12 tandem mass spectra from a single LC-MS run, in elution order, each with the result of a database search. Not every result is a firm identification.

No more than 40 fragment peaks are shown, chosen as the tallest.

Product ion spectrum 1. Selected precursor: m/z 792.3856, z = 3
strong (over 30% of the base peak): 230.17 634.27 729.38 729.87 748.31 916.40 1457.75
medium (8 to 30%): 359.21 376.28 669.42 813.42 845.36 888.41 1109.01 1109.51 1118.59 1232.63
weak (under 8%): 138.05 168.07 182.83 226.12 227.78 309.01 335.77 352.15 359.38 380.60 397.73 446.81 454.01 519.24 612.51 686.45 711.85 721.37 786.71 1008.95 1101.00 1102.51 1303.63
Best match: [TMT6plex]-EC[Carbamidomethyl]DNPAPQNGGASC[Carbamidomethyl]PGRK[TMT6plex] isolated at M+2, 0.99
Identified fragments: 748.31: b4; 634.27: b3; 916.40: b6; 230.17: tag ion; 729.87: y12++ M+1; 729.38: y12++; 1457.75: y12; 376.28: y1; 845.36: b5; 359.21: b1; 813.42: y14++; 888.41: a6; 669.42: y4-NH3; 1118.59: y9; 1232.63: y10; 226.12: int PQ; 686.45: y4; 519.24: b2

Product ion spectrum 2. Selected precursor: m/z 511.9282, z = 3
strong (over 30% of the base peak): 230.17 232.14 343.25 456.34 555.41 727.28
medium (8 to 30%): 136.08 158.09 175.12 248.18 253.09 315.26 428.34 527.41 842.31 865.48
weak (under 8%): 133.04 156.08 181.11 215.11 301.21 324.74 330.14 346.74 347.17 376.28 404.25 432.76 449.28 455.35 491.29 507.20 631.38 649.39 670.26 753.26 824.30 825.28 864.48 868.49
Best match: [TMT6plex]-LIVHN[Deamidated]GYC[Carbamidomethyl]DGR, 0.99
Identified fragments: 456.34: b2; 343.25: b1; 555.41: b3; 232.14: y2; 727.28: y6; 230.17: tag ion; 842.31: y7; 315.26: a1; 175.12: y1; 136.08: immonium Y; 428.34: a2; 253.09: int HN[Deamidated]; 158.09: y1-NH3; 527.41: a3; 825.28: y7-NH3; 507.20: y4; 670.26: y5; 346.74: b4++; 133.04: immonium C(cam); 215.11: y2-NH3; 432.76: b6++; 347.17: y3; 330.14: y3-NH3; 824.30: y7-H2O; 404.25: b5++

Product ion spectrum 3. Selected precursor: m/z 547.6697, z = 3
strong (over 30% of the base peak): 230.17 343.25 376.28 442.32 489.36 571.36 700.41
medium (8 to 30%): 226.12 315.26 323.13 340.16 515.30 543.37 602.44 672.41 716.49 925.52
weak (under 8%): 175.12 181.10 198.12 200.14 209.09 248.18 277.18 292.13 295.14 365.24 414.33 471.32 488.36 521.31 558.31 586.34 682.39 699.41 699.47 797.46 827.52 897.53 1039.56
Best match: [TMT6plex]-LVEEPQNLIK[TMT6plex], 0.99
Identified fragments: 700.41: b4; 376.28: y1; 489.36: y2; 571.36: b3; 442.32: b2; 230.17: tag ion; 343.25: b1; 672.41: a4; 226.12: int PQ; 716.49: y4; 602.44: y3; 340.16: int PQN; 315.26: a1; 543.37: a3; 925.52: b6; 414.33: a2; 682.39: b4-H2O; 797.46: b5; 699.47: y4-NH3; 827.52: y5-NH3; 1039.56: b7; 198.12: int PQ-CO; 897.53: a6

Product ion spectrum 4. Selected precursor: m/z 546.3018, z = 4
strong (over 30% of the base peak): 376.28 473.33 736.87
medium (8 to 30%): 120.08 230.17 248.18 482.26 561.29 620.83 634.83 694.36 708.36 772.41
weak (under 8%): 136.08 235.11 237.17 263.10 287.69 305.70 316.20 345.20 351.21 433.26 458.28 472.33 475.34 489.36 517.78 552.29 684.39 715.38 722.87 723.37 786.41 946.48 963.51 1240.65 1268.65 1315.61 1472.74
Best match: [TMT6plex]-DLSRFDASFFGVHPK[TMT6plex] isolated at M+1, 0.99
Identified fragments: 473.33: y2; 736.87: b11++; 376.28: y1; 230.17: tag ion; 120.08: immonium F; 634.83: b9++; 482.26: b6++; 708.36: b10++; 561.29: b8++; 1472.74: b11; 237.17: y2++; 345.20: b1; 305.70: y3++; 684.39: b4-NH3; 263.10: int FD; 786.41: b12++; 552.29: b8-H2O++; 458.28: b2; 517.78: b7++; 1268.65: b9; 963.51: b6; 235.11: int SF; 1240.65: a9; 351.21: b4++; 946.48: b6-NH3

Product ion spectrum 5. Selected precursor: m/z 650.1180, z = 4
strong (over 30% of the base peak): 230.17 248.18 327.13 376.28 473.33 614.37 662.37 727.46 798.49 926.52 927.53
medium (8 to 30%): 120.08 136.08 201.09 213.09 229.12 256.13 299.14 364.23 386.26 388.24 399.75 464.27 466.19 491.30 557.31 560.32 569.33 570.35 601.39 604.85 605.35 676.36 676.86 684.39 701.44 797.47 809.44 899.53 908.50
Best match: [TMT6plex]-GVIDLAEVEAVAPGTPTM[Oxidation]GAPK[TMT6plex], 0.45; else [TMT6plex]-GVIDLAEVEAVAP[Oxidation]GTPTMGAPK[TMT6plex], 0.40
Identified fragments, assuming the first: 927.53: b7; 473.33: y2; 230.17: tag ion; 376.28: y1; 614.37: b4; 727.46: b5; 798.49: b6; 601.39: y4; 201.09: int AE; 229.12: int ID; 386.26: b2; 256.13: int PGT

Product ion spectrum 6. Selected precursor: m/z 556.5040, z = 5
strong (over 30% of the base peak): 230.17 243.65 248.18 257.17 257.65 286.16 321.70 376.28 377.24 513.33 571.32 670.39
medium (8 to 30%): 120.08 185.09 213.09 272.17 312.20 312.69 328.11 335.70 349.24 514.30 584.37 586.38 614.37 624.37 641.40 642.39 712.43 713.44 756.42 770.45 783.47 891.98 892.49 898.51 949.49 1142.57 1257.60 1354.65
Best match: [TMT6plex]-FHGVLPDDEDALRTLIDQHK[TMT6plex] isolated at M+1, 0.99
Identified fragments: 376.28: y1; 286.16: b3++; 571.32: b3; 257.65: b2++; 230.17: tag ion; 513.33: y2; 670.39: b4; 257.17: y2++; 377.24: b1; 312.69: y3-NH3++; 335.70: b4++; 642.39: a4; 514.30: b2; 783.47: b5; 624.37: y3-NH3; 712.43: y10++; 1354.65: b10; 328.11: int PDD; 185.09: int PD-CO; 949.49: y14++; 213.09: int PD; 892.49: y13++ M+1; 641.40: y3; 349.24: a1; 756.42: y4; 891.98: y13++; 120.08: immonium F

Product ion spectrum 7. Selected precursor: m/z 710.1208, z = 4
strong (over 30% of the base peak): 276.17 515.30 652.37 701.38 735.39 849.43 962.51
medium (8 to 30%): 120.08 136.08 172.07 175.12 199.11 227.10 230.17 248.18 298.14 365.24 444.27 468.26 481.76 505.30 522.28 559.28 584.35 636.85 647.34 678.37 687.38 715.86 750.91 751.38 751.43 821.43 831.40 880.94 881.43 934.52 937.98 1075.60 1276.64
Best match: [TMT6plex]-VDAYGNLLVC[Carbamidomethyl]AHGFNFIRGPETR isolated at M+2, 0.99
Identified fragments: 849.43: b6; 515.30: b3; 276.17: y2; 735.39: b5; 962.51: b7; 831.40: y14++; 881.43: y15++ M+1; 444.27: b2; 230.17: tag ion; 678.37: b4; 136.08: immonium Y; 175.12: y1; 647.34: y11++; 880.94: y15++; 227.10: int PE; 120.08: immonium F; 715.86: y12++; 559.28: y5; 821.43: a6; 751.38: y13++; 1276.64: y11-NH3; 1075.60: b8; 199.11: int PE-CO; 934.52: a7; 172.07: int GN

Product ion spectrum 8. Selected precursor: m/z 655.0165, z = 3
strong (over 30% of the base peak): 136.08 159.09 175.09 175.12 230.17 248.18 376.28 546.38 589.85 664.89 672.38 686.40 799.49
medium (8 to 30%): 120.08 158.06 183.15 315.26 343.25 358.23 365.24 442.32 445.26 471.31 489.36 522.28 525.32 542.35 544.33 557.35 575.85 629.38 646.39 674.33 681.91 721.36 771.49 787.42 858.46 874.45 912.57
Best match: [TMT6plex]-IVDDWANDGW[Oxidation]GLK[TMT6plex], 0.50; else [TMT6plex]-IVDDW[Oxidation]ANDGWGLK[TMT6plex], 0.20
Identified fragments, assuming the first: 376.28: y1; 546.38: y3; 672.38: b4; 230.17: tag ion; 159.09: immonium W; 557.35: b3; 489.36: y2; 343.25: b1; 442.32: b2; 315.26: a1; 858.46: b5

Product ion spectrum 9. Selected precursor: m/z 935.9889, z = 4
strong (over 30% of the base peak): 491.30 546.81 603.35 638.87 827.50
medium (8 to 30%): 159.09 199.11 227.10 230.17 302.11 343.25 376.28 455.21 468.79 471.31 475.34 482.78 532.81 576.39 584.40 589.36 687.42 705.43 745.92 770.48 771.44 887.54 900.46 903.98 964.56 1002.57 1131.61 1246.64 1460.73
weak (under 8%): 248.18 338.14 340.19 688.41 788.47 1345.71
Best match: [TMT6plex]-IQLWGHQIAVDWAEPEIDVDEDVM[Oxidation]ETVK[TMT6plex] isolated at M+1, 0.75; else [TMT6plex]-IQLWGHQIAVDWAEP[Oxidation]EIDVDEDVMETVK[TMT6plex] isolated at M+1, 0.10; else [TMT6plex]-IQLWGHQIAVDW[Oxidation]AEPEIDVDEDVMETVK[TMT6plex] isolated at M+1, 0.05
Identified fragments, assuming the first: 546.81: b7++; 827.50: b5; 603.35: b8++; 638.87: b9++; 227.10: int EP; 455.21: int PEID; 376.28: y1; 475.34: y2; 745.92: b11++; 482.78: b6++; 964.56: b6; 230.17: tag ion; 887.54: y6-CH4SO; 770.48: b4; 584.40: b3; 1246.64: y9-CH4SO; 471.31: b2; 159.09: immonium W; 576.39: y3; 199.11: int EP-CO; 1460.73: y11-CH4SO; 1002.57: y7-CH4SO; 705.43: y4; 343.25: b1; 302.11: int DW; 687.42: y4-H2O; 1131.61: y8-CH4SO; 340.19: int PEI; 788.47: y5-CH4SO; 1345.71: y10-CH4SO; 688.41: b10++

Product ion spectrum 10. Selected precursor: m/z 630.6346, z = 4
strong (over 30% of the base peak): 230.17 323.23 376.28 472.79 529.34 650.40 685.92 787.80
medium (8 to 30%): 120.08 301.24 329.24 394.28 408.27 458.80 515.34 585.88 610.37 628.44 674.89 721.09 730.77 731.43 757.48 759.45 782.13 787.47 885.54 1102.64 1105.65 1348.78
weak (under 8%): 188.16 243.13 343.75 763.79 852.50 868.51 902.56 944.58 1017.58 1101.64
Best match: [TMT6plex]-VK[TMT6plex]EEIIEAFVQELRK[TMT6plex] isolated at M+1, 0.99
Identified fragments: 230.17: tag ion; 472.79: b4++; 685.92: b8++; 650.40: b7++; 529.34: b5++; 323.23: y3++; 376.28: y1; 585.88: b6++; 731.43: y10++; 120.08: immonium F; 408.27: b3++; 759.45: b9++; 610.37: y8++; 674.89: y9++; 757.48: y4-NH3; 628.44: y3-NH3; 301.24: a1; 329.24: b1; 885.54: y5-NH3; 730.77: y14+++; 1348.78: y9; 343.75: b2++; 944.58: b4; 902.56: y5; 852.50: y12++; 243.13: int EI

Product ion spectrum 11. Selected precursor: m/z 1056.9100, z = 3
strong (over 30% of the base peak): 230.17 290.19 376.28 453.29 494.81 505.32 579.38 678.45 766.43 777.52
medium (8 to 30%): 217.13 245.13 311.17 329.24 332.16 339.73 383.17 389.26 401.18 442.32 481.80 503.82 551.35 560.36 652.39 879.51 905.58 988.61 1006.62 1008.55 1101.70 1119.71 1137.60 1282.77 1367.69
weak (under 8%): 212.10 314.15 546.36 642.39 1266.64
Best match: [TMT6plex]-VLHVVQTLYPFSSVTEEELNFEK[TMT6plex] isolated at M+2, 0.99
Identified fragments: 494.81: b7-H2O++; 579.38: b3; 678.45: b4; 376.28: y1; 453.29: b6++; 777.52: b5; 766.43: y4; 290.19: b3++; 230.17: tag ion; 505.32: y2; 339.73: b4++; 503.82: b7++; 652.39: y3; 442.32: b2; 389.26: b5++; 1282.77: b9; 217.13: int PF-CO; 879.51: y5; 905.58: b6; 1367.69: y9; 988.61: b7-H2O; 1119.71: b8; 245.13: int PF; 332.16: int PFS; 551.35: b8-H2O++; 1008.55: y6; 329.24: b1; 1101.70: b8-H2O; 1006.62: b7; 1137.60: y7; 560.36: b8++; 1266.64: y8; 314.15: int PFS-H2O

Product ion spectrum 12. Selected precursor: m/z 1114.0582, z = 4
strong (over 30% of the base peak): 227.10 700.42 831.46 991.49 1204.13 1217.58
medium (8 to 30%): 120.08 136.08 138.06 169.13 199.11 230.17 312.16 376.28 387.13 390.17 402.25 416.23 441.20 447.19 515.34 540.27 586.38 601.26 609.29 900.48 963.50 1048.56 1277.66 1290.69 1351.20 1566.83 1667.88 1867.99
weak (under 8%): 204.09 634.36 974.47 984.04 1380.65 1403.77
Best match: [TMT6plex]-ATIANMC[Carbamidomethyl]PEYGATAAFFPVDEVSITYLVQTGRDEEK[TMT6plex] isolated at M+1, 0.99
Identified fragments: 991.49: b7; 1204.13: y19++; 700.42: b5; 831.46: b6; 227.10: int PE; 1217.58: b9; 230.17: tag ion; 1277.66: y20++; 586.38: b4; 963.50: a7; 441.20: int PVDE; 515.34: b3; 376.28: y1; 1667.88: y12; 1048.56: y16++; 199.11: int PE-CO; 390.17: int PEY; 136.08: immonium Y; 1867.99: y14; 312.16: int PVD; 447.19: int PEYG; 540.27: int PVDEV; 1351.20: y21++; 402.25: b2; 120.08: immonium F; 1290.69: y9; 387.13: int C[Carbamidomethyl]PE; 1566.83: y11; 1380.65: b10; 1403.77: y10; 984.04: y15++; 634.36: y3; 974.47: b7-NH3

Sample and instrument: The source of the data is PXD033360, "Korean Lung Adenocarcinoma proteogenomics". The sample was prepared from Homo sapiens. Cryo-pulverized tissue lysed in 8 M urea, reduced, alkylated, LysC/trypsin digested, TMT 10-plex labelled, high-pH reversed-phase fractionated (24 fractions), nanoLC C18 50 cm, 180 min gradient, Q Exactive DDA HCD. Conditions of this sample: material: lung tissue; clinical group: never-smoker lung adenocarcinoma without EGFR or ALK alteration; extract: tryptic peptides, high-pH reversed-phase fraction, global proteome; fraction: 19. Digestion: trypsin. Data were collected with HCD fragmentation on Q Exactive.